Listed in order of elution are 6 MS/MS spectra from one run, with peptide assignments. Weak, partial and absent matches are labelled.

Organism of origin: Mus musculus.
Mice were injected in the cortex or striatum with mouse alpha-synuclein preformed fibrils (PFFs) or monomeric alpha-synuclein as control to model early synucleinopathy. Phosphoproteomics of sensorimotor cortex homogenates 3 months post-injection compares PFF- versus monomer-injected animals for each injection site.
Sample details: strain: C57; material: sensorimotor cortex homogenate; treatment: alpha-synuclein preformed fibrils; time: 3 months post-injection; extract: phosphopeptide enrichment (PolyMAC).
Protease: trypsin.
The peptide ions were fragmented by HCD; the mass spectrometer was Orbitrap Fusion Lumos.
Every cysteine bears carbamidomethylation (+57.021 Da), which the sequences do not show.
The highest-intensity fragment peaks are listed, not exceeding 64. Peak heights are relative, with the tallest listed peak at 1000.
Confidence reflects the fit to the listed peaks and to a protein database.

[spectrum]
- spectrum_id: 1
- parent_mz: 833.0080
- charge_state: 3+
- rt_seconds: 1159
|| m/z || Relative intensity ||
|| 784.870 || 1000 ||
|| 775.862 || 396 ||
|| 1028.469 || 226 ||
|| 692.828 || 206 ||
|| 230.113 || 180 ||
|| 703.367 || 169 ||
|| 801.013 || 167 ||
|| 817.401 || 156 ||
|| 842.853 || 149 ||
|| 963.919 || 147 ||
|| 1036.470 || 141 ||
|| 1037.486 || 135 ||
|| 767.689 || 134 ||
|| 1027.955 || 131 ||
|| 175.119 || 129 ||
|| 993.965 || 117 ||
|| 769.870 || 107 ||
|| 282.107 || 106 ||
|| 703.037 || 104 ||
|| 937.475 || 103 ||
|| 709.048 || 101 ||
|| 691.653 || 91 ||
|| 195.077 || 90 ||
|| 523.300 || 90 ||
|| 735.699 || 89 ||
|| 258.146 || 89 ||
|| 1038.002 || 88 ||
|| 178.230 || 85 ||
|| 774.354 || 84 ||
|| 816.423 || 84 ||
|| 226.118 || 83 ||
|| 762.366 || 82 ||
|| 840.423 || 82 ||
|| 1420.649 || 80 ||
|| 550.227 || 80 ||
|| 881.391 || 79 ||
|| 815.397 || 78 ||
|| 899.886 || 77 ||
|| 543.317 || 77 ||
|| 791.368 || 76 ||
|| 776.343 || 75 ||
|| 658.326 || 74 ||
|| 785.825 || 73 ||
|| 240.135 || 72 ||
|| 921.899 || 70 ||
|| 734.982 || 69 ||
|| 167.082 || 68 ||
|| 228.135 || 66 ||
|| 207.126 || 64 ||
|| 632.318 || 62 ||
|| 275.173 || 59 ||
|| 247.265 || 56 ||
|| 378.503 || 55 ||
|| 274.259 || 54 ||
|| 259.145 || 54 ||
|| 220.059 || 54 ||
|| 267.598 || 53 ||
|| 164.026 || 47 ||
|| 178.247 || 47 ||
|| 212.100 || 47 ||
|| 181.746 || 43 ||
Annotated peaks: 212.10 [b2-H2O], 230.11 [b2], 258.15 [y2-NH3], 275.17 [y2], 632.32 [y5], 703.37 [y6], 817.40 [y14++], 840.42 [y7], 937.48 [y8], 1420.65 [y12]
Sequence: TQS[+79.9663]S[+79.9663]GQDGRPQEEPHAEDLQK
Reliability: moderate
Other possibilities: T[+79.9663]QS[+79.9663]SGQDGRPQEEPHAEDLQK, very low; T[+79.9663]QSS[+79.9663]GQDGRPQEEPHAEDLQK, very low
Same sequence; the site is what is uncertain.
From protein: Phosphatidylinositol 4-phosphate 5-kinase type-1 gamma (Pip5k1c, O70161) | Precursor neutral mass: 2496.002 Da

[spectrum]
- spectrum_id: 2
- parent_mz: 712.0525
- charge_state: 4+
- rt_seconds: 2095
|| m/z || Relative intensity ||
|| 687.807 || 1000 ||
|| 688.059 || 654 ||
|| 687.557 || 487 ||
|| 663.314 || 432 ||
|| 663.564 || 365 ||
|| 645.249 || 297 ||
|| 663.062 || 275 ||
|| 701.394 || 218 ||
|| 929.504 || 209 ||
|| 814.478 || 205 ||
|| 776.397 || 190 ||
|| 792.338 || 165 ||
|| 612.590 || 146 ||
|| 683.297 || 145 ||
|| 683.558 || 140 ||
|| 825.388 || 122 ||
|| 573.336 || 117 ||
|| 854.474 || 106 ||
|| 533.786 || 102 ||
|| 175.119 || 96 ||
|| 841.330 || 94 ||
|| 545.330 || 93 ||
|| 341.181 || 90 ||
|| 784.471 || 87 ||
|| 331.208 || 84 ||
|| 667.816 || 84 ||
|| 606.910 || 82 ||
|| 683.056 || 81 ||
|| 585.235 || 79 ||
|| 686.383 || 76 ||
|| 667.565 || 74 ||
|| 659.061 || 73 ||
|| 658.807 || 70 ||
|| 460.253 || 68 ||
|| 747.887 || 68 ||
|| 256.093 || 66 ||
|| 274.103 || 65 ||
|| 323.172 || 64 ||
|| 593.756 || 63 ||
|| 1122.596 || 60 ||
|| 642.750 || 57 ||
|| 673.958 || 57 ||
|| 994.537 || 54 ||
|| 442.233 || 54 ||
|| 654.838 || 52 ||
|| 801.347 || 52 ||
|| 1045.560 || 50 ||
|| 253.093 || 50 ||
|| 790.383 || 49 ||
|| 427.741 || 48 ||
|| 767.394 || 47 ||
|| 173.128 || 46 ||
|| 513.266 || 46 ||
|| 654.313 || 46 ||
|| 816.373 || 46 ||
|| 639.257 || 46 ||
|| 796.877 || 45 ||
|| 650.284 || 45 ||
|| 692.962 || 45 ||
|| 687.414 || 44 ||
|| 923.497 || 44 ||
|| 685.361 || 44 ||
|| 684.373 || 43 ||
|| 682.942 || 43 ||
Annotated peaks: 175.12 [y1], 256.09 [internal GES-H2O], 274.10 [internal GES], 331.21 [y3], 460.25 [y4], 533.79 [y9++], 573.34 [y5], 585.24 [b10++], 593.76 [b11-H3PO4++], 642.75 [b11++], 684.37 [y6-NH3], 687.56 [prec-H3PO4++++], 687.81 [prec-H3PO4++++ 13C], 688.06 [prec-H3PO4++++ 13C2], 701.39 [y6], 814.48 [y7], 841.33 [b16-H3PO4++], 929.50 [y8]
Sequence: RTGESARS[+79.9663]EDDAAS[+79.9663]GEHDIQIEGVR
Reliability: very low
Other possibilities: RT[+79.9663]GESARSEDDAAS[+79.9663]GEHDIQIEGVR, very low; RTGES[+79.9663]ARSEDDAAS[+79.9663]GEHDIQIEGVR, very low
Same sequence; the site is what is uncertain.
From protein: Synaptic vesicle 2-related protein (Svop, Q8BFT9) | Precursor neutral mass: 2844.181 Da

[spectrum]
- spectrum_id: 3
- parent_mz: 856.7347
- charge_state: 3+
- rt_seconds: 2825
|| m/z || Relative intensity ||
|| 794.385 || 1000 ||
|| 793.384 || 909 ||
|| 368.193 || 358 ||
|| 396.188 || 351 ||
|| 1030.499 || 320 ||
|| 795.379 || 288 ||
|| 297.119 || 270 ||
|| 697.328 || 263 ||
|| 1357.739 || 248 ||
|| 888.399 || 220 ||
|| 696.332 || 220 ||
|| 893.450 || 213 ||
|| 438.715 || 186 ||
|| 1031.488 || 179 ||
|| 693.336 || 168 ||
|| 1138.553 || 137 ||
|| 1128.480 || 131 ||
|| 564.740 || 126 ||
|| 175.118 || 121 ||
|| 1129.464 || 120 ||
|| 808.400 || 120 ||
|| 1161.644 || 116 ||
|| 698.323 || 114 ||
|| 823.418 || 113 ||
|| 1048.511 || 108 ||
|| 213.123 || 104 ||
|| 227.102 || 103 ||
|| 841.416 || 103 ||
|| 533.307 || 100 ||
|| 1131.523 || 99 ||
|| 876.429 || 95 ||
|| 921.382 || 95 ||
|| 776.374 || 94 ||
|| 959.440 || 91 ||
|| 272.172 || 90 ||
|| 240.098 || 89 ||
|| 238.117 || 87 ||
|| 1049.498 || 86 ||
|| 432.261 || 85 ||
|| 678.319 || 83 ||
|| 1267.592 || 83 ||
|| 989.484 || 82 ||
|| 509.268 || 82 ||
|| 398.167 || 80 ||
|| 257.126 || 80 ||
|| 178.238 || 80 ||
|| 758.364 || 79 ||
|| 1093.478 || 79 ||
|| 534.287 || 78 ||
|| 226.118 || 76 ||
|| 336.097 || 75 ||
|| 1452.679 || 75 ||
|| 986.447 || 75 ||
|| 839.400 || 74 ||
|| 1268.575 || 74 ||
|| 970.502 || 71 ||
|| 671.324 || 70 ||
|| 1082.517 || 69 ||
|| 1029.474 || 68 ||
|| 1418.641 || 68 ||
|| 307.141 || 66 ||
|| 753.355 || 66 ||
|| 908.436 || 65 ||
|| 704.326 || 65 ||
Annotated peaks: 175.12 [y1], 240.10 [b2], 297.12 [b3], 368.19 [a4], 396.19 [b4], 432.26 [y4], 438.72 [y8-NH3++], 509.27 [b5], 533.31 [y5], 693.34 [y6], 776.37 [y7-H2O], 793.38 [b8-H3PO4], 794.39 [y7], 876.43 [y8-NH3], 893.45 [y8], 1138.55 [y11], 1267.59 [y12], 1452.68 [y14]
Sequence: [-17.0265]-QQGVLQSS[+79.9663]PKNAEGSTVTCTGSIR
Reliability: moderate
Other possibilities: [-17.0265]-QQGVLQS[+79.9663]SPKNAEGSTVTCTGSIR, very low
Same sequence; the site is what is uncertain.
From protein: Phospholipid phosphatase-related protein type 4 (Plppr4, Q7TME0) | Precursor neutral mass: 2567.182 Da

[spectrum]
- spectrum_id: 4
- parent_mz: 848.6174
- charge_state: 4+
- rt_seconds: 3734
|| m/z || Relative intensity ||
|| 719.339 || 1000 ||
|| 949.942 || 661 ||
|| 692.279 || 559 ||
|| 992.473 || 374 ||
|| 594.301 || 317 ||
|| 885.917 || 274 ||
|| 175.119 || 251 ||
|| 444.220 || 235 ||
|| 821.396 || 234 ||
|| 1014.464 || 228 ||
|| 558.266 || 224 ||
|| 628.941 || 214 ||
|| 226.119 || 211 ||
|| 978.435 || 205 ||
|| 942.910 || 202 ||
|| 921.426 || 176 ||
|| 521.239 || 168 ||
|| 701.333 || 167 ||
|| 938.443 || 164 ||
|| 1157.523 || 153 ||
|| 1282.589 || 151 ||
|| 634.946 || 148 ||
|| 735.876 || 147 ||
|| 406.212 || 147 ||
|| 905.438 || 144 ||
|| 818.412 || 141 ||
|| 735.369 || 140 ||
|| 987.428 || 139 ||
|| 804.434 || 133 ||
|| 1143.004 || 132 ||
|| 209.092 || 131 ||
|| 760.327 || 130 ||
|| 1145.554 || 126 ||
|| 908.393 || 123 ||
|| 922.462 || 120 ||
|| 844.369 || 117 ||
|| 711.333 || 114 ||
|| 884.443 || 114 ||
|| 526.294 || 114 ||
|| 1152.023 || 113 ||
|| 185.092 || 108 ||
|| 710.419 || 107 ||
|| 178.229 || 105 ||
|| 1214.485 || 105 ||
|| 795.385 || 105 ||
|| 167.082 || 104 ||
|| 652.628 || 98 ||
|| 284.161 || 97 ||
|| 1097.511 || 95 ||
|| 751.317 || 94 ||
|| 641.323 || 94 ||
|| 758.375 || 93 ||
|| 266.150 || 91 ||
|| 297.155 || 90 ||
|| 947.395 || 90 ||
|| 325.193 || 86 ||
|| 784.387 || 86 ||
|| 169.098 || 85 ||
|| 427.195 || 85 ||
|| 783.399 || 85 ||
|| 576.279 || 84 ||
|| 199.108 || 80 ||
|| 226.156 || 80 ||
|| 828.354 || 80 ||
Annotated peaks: 175.12 [y1], 226.12 [b2-NH3], 266.15 [internal PSV-H2O], 284.16 [internal PSV], 427.20 [y4-NH3], 444.22 [y4], 526.29 [b5], 558.27 [y5], 735.37 [y13++], 735.88 [y13++ 13C], 758.38 [y7], 821.40 [y15++], 844.37 [prec-NH3++++], 885.92 [y16++], 921.43 [y17++], 949.94 [y18++], 1014.46 [y19++]
Sequence: NKPSVLEDS[+79.9663]S[+79.9663]FEGAEGDRPEVTESINPGDR
Reliability: very low
Other possibilities: NKPS[+79.9663]VLEDS[+79.9663]SFEGAEGDRPEVTESINPGDR, very low; NKPS[+79.9663]VLEDSS[+79.9663]FEGAEGDRPEVTESINPGDR, very low
Same sequence; the site is what is uncertain.
From protein: Lysosomal-trafficking regulator (Lyst, P97412) | Precursor neutral mass: 3390.440 Da

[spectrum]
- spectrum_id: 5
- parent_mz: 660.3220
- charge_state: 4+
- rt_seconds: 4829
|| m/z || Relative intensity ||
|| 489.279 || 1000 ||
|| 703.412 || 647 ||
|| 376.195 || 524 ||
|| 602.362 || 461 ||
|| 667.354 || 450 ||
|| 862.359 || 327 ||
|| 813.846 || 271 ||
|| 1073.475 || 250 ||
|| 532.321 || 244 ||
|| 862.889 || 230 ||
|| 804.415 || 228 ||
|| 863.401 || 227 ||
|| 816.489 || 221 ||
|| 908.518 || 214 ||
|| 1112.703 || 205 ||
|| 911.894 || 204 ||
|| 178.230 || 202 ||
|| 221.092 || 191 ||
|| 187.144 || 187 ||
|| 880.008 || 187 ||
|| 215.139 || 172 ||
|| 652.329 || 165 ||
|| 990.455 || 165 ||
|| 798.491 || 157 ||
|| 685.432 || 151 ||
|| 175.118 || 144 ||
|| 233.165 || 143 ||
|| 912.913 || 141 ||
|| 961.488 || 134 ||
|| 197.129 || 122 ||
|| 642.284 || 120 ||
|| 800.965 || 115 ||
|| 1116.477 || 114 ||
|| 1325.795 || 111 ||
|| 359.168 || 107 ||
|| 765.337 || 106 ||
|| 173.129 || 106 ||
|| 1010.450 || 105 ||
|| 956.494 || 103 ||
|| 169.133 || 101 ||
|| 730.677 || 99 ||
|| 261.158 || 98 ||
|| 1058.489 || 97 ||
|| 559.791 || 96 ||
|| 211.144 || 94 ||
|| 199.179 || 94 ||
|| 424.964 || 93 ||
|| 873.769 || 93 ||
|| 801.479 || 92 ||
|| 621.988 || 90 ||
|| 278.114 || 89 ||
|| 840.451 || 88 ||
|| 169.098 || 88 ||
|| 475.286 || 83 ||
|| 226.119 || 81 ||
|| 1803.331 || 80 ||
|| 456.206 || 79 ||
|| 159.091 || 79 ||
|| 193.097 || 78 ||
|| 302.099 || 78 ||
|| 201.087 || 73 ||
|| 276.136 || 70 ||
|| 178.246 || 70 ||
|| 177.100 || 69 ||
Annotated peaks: 169.10 [b2], 169.13 [internal PV-CO], 175.12 [y1], 187.14 [internal LT-CO], 197.13 [internal PV], 215.14 [internal LT], 226.12 [internal PQ], 359.17 [y3-NH3], 376.20 [y3], 489.28 [y4], 602.36 [y5], 652.33 [internal PKDDPV], 667.35 [b7-H3PO4], 703.41 [y6], 765.34 [b7], 798.49 [y7-H2O], 816.49 [y7], 862.36 [b15++], 911.89 [b16++], 1010.45 [b18-NH3++], 1073.48 [b10-H3PO4]
Sequence: APTTRGT[+79.9663]PQT[+79.9663]PKDDPVLTLLSNR
Reliability: low
Other possibilities: APT[+79.9663]TRGTPQT[+79.9663]PKDDPVLTLLSNR, very low; APTT[+79.9663]RGTPQT[+79.9663]PKDDPVLTLLSNR, very low
Same sequence; the site is what is uncertain.
From protein: Metal transporter CNNM1 (Cnnm1, Q0GA42) | Precursor neutral mass: 2637.259 Da

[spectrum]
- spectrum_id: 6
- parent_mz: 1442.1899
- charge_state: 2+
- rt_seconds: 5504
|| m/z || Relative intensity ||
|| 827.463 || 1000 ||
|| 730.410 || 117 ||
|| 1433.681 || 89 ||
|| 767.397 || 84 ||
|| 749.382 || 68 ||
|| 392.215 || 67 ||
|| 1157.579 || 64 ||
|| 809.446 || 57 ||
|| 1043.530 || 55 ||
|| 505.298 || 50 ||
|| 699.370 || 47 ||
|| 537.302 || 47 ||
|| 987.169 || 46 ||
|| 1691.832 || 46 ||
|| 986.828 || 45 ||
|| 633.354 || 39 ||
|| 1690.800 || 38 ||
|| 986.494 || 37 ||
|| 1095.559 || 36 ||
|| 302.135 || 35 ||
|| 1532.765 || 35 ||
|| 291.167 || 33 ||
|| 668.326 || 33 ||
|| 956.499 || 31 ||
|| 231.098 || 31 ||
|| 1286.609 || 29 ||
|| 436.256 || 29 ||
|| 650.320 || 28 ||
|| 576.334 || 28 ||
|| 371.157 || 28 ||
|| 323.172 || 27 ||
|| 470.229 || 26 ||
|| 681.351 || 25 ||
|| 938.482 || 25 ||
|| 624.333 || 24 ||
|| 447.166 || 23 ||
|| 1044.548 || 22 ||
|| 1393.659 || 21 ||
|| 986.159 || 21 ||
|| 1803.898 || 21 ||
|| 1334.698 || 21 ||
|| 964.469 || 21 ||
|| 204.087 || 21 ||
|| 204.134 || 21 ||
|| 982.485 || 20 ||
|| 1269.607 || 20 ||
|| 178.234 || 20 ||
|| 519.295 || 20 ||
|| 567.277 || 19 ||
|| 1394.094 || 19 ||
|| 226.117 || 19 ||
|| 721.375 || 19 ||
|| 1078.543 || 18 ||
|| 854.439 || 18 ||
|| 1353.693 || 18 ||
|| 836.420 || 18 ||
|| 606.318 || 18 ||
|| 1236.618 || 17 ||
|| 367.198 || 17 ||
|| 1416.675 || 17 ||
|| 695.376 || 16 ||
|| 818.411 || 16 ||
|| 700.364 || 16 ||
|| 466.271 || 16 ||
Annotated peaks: 204.13 [y2], 226.12 [internal PGA], 231.10 [b2], 291.17 [y3], 302.14 [b3], 323.17 [internal PPGA], 392.22 [y4], 436.26 [internal PPGAL], 470.23 [b5-H3PO4], 505.30 [y5], 537.30 [internal PPGALT], 567.28 [b6-H3PO4], 576.33 [y6], 633.35 [y7], 668.33 [b7-H3PO4], 730.41 [y8], 767.40 [b8-H3PO4], 809.45 [y9-H2O], 827.46 [y9], 854.44 [b9-H3PO4], 938.48 [y10-H2O], 956.50 [y10], 982.49 [b10-H3PO4], 1043.53 [y11], 1095.56 [b11-H3PO4], 1157.58 [y12], 1269.61 [y13-NH3], 1286.61 [y13], 1416.68 [y14-NH3], 1433.68 [y14], 1532.77 [y15], 1690.80 [y17], 1803.90 [y18]
Sequence: TEAVS[+79.9663]PTVSQLSAVFENSEPPGALTSGK
Reliability: moderate
Other possibilities: TEAVSPTVS[+79.9663]QLSAVFENSEPPGALTSGK, very low; TEAVSPT[+79.9663]VSQLSAVFENSEPPGALTSGK, very low
Same sequence; the site is what is uncertain.
From protein: Neurabin-1 (Ppp1r9a, H3BJD6) | Precursor neutral mass: 2882.365 Da